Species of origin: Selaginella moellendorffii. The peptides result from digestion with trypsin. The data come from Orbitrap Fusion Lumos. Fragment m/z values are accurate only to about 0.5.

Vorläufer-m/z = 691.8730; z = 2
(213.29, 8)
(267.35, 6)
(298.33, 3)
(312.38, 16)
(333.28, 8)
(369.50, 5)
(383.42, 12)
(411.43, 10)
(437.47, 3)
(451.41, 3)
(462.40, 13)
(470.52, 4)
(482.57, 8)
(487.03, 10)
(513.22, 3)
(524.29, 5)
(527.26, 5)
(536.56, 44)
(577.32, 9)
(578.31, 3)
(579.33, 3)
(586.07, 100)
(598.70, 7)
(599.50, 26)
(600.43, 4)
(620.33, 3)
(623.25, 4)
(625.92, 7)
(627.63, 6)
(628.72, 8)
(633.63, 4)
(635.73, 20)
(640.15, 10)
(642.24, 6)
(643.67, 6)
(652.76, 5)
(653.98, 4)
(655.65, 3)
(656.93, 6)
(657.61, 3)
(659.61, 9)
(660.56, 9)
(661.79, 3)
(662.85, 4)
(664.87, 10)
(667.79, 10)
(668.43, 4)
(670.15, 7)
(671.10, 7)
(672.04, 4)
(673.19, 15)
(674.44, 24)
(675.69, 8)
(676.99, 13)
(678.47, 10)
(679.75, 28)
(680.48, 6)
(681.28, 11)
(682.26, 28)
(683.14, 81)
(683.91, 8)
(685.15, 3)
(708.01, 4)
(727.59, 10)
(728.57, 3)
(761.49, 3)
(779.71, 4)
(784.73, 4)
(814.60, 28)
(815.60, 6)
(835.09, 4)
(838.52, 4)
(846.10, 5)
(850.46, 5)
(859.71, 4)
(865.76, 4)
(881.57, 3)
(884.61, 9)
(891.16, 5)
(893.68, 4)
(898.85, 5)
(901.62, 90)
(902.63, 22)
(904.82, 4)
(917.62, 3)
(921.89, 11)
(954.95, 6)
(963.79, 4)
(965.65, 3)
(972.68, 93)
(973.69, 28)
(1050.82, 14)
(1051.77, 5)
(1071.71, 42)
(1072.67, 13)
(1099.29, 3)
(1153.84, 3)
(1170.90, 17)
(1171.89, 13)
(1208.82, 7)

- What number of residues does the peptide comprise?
  Its length is 13 residues.

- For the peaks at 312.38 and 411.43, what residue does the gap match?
  Measured gap 99.05 versus residue mass 99.07: a match to valine (V).

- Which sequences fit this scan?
  IVVVASSQHESAR
Conf.: 99%

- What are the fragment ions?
  b2 at 213.29; b3 at 312.38; y3 at 333.28; a4 at 383.42; b4 at 411.43; y8^2+ at 451.41; y4 at 462.40; b5 at 482.57; y9^2+ at 487.03; y10^2+ at 536.56; y11^2+ at 586.07; y5 at 599.50; y5 isotope at 600.43; y12^2+ at 635.73; precursor-H2O^2+ at 683.14; y6 at 727.59; y6 isotope at 728.57; b8 at 784.73; y7 at 814.60; y7 isotope at 815.60; y8-NH3 at 884.61; a9 at 893.68; y8 at 901.62; y8 isotope at 902.63; y9 at 972.68; y9 isotope at 973.69; b10 at 1050.82; b10 isotope at 1051.77; y10 at 1071.71; y10 isotope at 1072.67; y11-NH3 at 1153.84; y11 at 1170.90; y11 isotope at 1171.89; b12 at 1208.82

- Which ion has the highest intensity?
  You are looking at y11^2+ at m/z 586.07, which corresponds to the last 11 residues (VVASSQHESAR), charge 2+.

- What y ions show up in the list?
  y3, y4, y5, y6, y7, y8, y9, y10, y11 and y12.

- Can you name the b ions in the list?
  b2, b3, b4, b5, b8, b10 and b12.